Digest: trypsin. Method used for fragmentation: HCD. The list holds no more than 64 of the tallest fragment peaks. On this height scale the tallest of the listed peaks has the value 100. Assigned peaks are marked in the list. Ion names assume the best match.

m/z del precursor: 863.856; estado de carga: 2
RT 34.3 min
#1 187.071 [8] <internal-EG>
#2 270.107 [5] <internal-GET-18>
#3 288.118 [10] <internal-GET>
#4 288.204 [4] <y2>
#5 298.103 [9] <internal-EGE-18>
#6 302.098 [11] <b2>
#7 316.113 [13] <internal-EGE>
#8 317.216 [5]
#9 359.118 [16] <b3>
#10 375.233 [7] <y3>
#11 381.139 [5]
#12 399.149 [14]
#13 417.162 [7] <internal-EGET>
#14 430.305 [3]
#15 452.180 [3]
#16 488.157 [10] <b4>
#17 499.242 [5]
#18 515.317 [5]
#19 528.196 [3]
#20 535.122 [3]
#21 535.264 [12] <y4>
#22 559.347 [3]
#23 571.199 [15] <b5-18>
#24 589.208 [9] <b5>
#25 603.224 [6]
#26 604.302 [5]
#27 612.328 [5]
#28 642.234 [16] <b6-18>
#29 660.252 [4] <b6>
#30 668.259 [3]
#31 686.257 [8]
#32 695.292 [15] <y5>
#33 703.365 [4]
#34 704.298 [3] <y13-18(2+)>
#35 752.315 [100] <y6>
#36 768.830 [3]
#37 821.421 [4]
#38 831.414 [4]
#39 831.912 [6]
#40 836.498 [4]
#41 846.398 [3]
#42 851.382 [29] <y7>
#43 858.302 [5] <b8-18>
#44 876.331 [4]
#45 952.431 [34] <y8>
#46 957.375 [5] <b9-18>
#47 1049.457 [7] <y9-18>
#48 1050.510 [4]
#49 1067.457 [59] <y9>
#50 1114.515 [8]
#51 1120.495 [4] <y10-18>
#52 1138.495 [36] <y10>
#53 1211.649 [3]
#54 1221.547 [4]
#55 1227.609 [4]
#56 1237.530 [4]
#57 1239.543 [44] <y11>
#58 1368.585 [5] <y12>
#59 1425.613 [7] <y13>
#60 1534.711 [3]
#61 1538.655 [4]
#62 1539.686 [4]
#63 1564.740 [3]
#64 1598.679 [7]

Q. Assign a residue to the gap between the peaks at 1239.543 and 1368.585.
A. The interval measures 129.042 and matches glutamate (E), residue mass 129.043.

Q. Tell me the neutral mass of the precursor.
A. Neutral mass = 2 × (m/z − 1.00728) = 1725.697 Da.

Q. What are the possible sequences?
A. (carb)-EEGETADTVGC(cam)C(cam)SLR - almost certain

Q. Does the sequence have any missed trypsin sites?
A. No missed cleavages.

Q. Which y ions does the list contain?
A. y2, y3, y4, y5, y6, y7, y8, y9, y10, y11, y12 and y13.

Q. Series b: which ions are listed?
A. b2, b3, b4, b5 and b6.

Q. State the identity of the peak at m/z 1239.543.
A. mz=1239.543; ion=y11; description=the last 11 residues (TADTVGCCSLR), charge 1+